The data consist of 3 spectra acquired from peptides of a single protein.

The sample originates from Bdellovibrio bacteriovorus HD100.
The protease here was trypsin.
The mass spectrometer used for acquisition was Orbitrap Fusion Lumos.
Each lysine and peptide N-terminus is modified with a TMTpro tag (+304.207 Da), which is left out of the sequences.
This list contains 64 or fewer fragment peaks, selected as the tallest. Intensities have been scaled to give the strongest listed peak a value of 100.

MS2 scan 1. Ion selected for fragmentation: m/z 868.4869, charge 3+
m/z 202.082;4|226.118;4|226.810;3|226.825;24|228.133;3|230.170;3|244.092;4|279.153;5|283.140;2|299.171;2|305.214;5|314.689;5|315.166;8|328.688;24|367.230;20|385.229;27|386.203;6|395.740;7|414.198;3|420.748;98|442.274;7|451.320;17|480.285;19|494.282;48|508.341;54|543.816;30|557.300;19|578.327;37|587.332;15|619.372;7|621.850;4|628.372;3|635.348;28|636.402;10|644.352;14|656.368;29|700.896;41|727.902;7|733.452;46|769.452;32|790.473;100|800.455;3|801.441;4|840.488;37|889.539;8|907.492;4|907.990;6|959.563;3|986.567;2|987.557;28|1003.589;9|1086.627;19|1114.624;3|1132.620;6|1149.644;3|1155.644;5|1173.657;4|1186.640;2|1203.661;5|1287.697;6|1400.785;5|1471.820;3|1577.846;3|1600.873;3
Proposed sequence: HDVIAFVSNLAENVGPQGK (prob. 99%)
Peak identities:
790.473  y5
420.748  b5 2+
508.341  y2
494.282  b6 2+
733.452  y4
700.896  b10 2+
578.327  b8-H2O 2+
840.488  b5
769.452  b4
543.816  b7 2+
656.368  b3
987.557  b6
635.348  b9-H2O 2+
385.229  b4 2+
328.688  b3 2+
367.230  y4 2+
557.300  b2
1086.627  b7
451.320  y1
587.332  b8 2+
644.352  b9 2+
636.402  y3
1003.589  y7
889.539  y6
315.166  int SNL
442.274  b1
395.740  y5 2+
619.372  y3-NH3
727.902  b11-NH3 2+
1287.697  b9
1132.620  y8
907.990  b14 2+ isotope
386.203  int SNLA
279.153  b2 2+
305.214  intact tag
1155.644  b8-H2O
1203.661  y9
1400.785  b10
202.082  int SN
226.118  int PQ
1173.657  b8
244.092  int EN
907.492  b14 2+
628.372  a3
959.563  a6
414.198  int AENV
228.133  int NL
1600.873  b12
1114.624  y8-H2O
1471.820  b11
283.140  int GPQ
1186.640  y9-NH3
986.567  y7-NH3
299.171  int NLA

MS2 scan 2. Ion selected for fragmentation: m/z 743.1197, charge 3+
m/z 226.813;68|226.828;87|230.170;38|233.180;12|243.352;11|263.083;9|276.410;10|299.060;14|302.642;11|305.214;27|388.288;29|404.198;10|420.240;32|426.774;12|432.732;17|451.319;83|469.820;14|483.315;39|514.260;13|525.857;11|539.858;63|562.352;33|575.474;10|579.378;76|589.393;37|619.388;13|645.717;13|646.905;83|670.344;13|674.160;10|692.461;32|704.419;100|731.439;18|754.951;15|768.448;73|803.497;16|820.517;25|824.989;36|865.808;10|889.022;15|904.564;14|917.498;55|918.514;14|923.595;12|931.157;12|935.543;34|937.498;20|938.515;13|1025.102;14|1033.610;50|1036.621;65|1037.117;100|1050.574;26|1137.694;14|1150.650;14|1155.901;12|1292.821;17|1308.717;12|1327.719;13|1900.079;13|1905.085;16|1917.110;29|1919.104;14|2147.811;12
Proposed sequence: DKLLVDDQIQK (prob. 99%)
Peak identities:
704.419  b7 2+
451.319  y1
646.905  b6 2+
579.378  y2
768.448  b8 2+
539.858  b4 2+
483.315  b3 2+
589.393  b5 2+
824.989  b9 2+
935.543  y5
562.352  y2-NH3
692.461  y3
420.240  b1
305.214  intact tag
1050.574  y6
820.517  y4
803.497  y4-NH3
889.022  b10 2+
904.564  y10 2+
918.514  y5-NH3
426.774  b2 2+

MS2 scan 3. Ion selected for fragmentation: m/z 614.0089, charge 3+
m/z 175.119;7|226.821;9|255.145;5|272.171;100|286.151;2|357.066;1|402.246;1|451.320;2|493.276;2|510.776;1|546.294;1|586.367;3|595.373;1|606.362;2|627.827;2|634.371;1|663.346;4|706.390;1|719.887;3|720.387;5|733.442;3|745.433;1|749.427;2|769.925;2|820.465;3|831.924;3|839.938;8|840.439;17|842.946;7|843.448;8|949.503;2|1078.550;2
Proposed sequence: GMIREEAYALVQR (prob. 99%)
Peak identities:
175.119  y1
720.387  b10 2+ isotope
663.346  b9 2+
719.887  b10 2+
586.367  y5
820.465  y7
493.276  b2
627.827  b8 2+
949.503  y8
749.427  y6
286.151  y2-NH3
1078.550  y9
606.362  b3
510.776  b6 2+
402.246  y3
745.433  b4-NH3
546.294  b7 2+

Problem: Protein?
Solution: Adenylosuccinate lyase (purB, Q6MLQ8).

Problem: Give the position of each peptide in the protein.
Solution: HDVIAFVSNLAENVGPQGK (59-77), GMIREEAYALVQR (356-368), DKLLVDDQIQK (381-391).

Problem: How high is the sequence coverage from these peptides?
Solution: 10% of the sequence (43 out of 418 residues).